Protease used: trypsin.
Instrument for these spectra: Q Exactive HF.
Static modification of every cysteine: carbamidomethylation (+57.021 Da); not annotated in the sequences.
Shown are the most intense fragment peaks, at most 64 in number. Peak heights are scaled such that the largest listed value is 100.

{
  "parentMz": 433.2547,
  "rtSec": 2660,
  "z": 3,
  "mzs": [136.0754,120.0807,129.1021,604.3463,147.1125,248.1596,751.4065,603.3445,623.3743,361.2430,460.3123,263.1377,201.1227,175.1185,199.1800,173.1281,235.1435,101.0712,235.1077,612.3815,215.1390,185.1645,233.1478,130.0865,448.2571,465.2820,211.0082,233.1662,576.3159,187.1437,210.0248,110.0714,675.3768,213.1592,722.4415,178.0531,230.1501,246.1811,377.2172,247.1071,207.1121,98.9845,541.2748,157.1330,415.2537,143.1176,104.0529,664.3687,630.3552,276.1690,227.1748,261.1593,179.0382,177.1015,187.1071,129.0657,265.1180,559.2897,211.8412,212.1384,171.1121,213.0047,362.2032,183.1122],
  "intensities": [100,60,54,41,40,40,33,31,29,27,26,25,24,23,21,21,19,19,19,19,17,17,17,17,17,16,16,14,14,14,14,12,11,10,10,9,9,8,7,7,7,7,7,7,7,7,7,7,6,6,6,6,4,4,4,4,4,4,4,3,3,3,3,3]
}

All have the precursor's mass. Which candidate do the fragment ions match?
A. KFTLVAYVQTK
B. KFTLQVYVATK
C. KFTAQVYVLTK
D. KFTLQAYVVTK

Option C. A count of matched b and y ions gives 5 for A, 5 for B, 11 for C and 5 for D.

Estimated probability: 0.99
Marked peaks: immonium Q (101.0712), immonium F (120.0807), y1-18 (129.1021), y1-17 (130.0865), immonium Y (136.0754), y1 (147.1125), y2-18 (230.1501), y2 (248.1596), b2 (276.1690), y3 (361.2430), internal-VYV (362.2032), b3 (377.2172), b4 (448.2571), y4 (460.3123), b5-17 (559.2897), b5 (576.3159), y5 (623.3743), b6 (675.3768), y6 (722.4415)